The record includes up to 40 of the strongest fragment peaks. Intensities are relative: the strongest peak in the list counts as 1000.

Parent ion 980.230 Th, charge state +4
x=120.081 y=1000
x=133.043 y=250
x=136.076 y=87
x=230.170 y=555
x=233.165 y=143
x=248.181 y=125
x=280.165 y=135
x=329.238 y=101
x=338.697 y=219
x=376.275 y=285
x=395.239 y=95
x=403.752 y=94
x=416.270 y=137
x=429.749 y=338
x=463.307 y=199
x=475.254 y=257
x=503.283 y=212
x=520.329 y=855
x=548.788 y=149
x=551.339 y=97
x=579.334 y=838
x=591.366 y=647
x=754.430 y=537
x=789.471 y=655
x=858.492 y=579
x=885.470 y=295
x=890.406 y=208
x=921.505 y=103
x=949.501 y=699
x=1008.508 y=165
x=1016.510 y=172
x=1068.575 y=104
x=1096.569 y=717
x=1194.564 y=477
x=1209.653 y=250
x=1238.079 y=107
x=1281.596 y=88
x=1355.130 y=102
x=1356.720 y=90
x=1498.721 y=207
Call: [+229.1629]-VSYPLC[+57.0215]FIFSSPC[+57.0215]DC[+57.0215]K[+229.1629]PEQQMMYAGSK[+229.1629] (prob. 0.99)
Mods: a TMT 6/10/11-plex tag on the N-terminus, carbamidomethylation on C6, carbamidomethylation on C13, carbamidomethylation on C15, a TMT 6/10/11-plex tag on K16 and a TMT 6/10/11-plex tag on K27
Chemical formula: C165[13C]12H272N37[15N]3O49S5
Intensity explained: 81%
Bond coverage: 19 of 26
Protein match: Glia maturation factor, beta (GMFB, A0A8C5C717)
Neutral mass: 3916.891 Da
Order not fixed by the main ion series: P4-L5, P12-D14, C15-K16, P17-Q20
Fragment matches: {"y1": 376.275, "y2": 463.307, "y3": 520.329, "y4": 591.366, "y5": 754.430, "y6": 885.470, "y7": 1016.510, "y11": 1498.721, "y13^2": 1008.508, "y16^2": 1194.564, "y17^2": 1238.079, "y18^2": 1281.596, "y19^2": 1355.130, "b1": 329.238, "b2": 416.270, "b3": 579.334, "b5": 789.471, "b6": 949.501, "b7": 1096.569, "b8": 1209.653, "b9": 1356.720, "a3": 551.339, "a6": 921.505, "a7": 1068.575, "internal-PC[+57.0215]DC[+57.0215]K[+229.1629]": 890.406, "immonium F": 120.081, "immonium C(cam)": 133.043, "immonium Y": 136.076, "cleaved tag": 230.170}

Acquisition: organism=Gadus morhua. Conditions of this sample: material: liver. The digesting enzyme was trypsin. Acquisition details: instrument Q Exactive, fragmentation HCD.